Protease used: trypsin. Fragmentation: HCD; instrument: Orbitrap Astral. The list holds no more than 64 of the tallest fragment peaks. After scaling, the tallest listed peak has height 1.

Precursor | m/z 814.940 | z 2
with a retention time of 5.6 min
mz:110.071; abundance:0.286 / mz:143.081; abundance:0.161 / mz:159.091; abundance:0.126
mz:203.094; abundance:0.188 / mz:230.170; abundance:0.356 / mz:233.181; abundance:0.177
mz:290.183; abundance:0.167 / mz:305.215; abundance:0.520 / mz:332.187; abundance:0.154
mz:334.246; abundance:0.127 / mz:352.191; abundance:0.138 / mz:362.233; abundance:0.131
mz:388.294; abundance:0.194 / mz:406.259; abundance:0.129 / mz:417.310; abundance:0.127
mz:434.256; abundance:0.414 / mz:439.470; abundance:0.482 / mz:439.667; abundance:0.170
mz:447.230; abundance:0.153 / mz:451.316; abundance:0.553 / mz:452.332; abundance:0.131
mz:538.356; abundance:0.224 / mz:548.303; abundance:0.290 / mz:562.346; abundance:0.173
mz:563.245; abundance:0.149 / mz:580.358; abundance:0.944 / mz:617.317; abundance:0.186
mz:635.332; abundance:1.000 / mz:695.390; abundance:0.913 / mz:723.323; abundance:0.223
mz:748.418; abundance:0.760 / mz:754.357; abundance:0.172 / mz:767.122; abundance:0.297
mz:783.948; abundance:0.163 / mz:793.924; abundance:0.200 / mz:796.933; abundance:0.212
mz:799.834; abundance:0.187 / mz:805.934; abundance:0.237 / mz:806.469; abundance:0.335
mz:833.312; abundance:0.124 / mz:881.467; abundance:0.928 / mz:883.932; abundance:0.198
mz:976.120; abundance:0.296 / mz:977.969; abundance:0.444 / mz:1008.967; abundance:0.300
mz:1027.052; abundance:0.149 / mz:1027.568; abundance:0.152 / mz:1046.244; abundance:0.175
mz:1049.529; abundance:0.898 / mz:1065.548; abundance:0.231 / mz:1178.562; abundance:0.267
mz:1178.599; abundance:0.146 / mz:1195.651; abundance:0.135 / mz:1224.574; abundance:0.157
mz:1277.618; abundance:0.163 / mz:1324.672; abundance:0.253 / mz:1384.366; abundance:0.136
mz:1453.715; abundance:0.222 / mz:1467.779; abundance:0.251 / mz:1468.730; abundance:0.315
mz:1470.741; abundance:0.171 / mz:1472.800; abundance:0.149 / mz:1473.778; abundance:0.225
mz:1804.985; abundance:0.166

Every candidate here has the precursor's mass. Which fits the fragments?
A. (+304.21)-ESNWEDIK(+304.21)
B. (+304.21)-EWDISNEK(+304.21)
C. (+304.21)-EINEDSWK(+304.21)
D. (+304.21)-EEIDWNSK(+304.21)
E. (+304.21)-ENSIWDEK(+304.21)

The answer is (+304.21)-ENSIWDEK(+304.21), option E.

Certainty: 0.99
Ion assignments:
ion	m/z
b3	635.33
y2	580.36
y4	881.47
y3	695.39
b6	1049.53
b4	748.42
y1	451.32
cleaved tag	305.22
b1	434.26
b2	548.30
b7	1178.56
p-H2O++	805.93
b3-H2O	617.32
y2-H2O	562.35
y7-NH3	1178.60
y7	1195.65
a1	406.26
immonium W	159.09